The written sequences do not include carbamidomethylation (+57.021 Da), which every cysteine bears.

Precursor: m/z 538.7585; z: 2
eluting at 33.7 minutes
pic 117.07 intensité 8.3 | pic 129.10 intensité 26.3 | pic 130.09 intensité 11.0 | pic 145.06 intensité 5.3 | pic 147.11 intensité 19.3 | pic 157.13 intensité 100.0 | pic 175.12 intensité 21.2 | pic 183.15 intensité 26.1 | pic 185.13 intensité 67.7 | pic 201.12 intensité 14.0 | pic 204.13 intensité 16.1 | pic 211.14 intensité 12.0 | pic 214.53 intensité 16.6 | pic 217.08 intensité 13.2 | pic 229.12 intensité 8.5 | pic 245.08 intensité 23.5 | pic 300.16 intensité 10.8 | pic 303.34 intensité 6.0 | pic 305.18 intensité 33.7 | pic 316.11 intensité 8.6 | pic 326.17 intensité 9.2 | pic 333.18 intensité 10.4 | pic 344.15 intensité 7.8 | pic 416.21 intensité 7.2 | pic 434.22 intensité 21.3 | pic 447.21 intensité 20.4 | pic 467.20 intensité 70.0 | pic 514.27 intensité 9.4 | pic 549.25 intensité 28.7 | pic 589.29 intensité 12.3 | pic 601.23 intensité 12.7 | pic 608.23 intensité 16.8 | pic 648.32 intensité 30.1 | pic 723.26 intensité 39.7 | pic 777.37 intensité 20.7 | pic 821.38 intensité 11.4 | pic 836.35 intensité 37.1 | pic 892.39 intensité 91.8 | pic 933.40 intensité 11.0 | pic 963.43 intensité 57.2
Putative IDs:
1) LADEVDESAK, probability 0.99
PTMs: none
Calculated monoisotopic mass: 1075.5033 Da
Precursor mass error: -0.8 ppm
Explained intensity: 62%
Measured neutral mass: 1075.502 Da
Residues the ladder does not order: S8-A9
Ions assigned: 129.10: y1-H2O, 130.09: y1-NH3, 147.11: y1, 157.13: a2, 185.13: b2, 201.12: y2-NH3, 217.08: int(ES), 229.12: int(EV), 245.08: int(DE), 300.16: b3, 305.18: y3, 316.11: int(ADE), 344.15: int(DEV), 416.21: y4-H2O, 434.22: y4, 549.25: y5, 648.32: y6, 777.37: y7, 892.39: y8, 963.43: y9

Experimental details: Digested with trypsin. For these measurements the instrument was Q Exactive HF.